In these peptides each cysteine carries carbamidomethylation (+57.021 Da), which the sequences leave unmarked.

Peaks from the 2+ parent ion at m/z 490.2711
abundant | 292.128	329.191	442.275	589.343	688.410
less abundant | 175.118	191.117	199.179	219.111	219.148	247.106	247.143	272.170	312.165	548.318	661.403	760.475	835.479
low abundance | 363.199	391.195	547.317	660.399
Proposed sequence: SGFVFIGPR (confidence 99%)
Modifications: none
Calculated monoisotopic mass: 978.5287 Da
Mass error: -1.1 ppm
Intensity explained: 84%
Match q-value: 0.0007
Order not fixed by the main ion series: S1-G2
Peak assignments:
m/z 175.118: y1
m/z 219.148: int. FV-CO
m/z 247.143: int. FV
m/z 272.170: y2
m/z 292.128: b3
m/z 312.165: y3-NH3
m/z 329.191: y3
m/z 363.199: a4
m/z 391.195: b4
m/z 442.275: y4
m/z 589.343: y5
m/z 688.410: y6
m/z 835.479: y7

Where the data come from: Proteins were proteolysed with trypsin. MS/MS acquired on Q Exactive.